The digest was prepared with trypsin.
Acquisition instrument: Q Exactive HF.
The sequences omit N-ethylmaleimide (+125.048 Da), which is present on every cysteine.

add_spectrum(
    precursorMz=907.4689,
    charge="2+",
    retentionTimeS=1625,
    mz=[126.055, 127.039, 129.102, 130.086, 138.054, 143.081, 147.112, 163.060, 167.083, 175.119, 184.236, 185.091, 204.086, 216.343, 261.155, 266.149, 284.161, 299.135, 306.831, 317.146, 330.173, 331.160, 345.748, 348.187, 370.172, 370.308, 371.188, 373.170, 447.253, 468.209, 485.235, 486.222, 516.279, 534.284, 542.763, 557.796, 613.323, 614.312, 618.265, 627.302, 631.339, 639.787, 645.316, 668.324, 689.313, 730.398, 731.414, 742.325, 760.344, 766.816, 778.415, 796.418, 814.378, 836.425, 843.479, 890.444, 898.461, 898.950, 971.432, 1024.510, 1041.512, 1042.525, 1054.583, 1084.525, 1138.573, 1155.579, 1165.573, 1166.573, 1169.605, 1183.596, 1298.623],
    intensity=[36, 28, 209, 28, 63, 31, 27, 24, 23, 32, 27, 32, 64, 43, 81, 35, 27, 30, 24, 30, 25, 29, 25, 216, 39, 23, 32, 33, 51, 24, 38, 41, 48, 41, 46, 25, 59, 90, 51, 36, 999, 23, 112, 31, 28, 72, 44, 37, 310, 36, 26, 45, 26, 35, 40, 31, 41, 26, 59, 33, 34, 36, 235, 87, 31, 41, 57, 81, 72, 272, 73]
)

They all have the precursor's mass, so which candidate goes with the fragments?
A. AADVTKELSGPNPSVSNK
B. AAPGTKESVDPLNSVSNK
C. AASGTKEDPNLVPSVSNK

AASGTKEDPNLVPSVSNK, listed as C.

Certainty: 99%
Fragment assignments: 147.112 (y1), 261.155 (y2), 348.187 (y3), 447.253 (y4), 534.284 (y5), 631.339 (y6), 730.398 (y7), 843.479 (y8), 1054.583 (y10), 1169.605 (y11), 836.425 (y16++), 143.081 (b2), 516.279 (b6), 645.316 (b7), 760.344 (b8), 971.432 (b10), 486.222 (b10++), 1084.525 (b11), 542.763 (b11++), 1183.596 (b12), 129.102 (y1-H2O), 130.086 (y1-NH3), 330.173 (y3-H2O), 331.160 (y3-NH3), 613.323 (y6-H2O), 614.312 (y6-NH3), 370.172 (b5-H2O), 627.302 (b7-H2O), 742.325 (b8-H2O), 1165.573 (b12-H2O), 1166.573 (b12-NH3), 898.461 (precursor-H2O++), 898.950 (precursor-NH3++), 185.091 (int. PS), 266.149 (int. VPS-H2O), 284.161 (int. VPS), 317.146 (int. ASGT), 371.188 (int. PSVS), 373.170 (int. KED), 485.235 (int. PSVSN)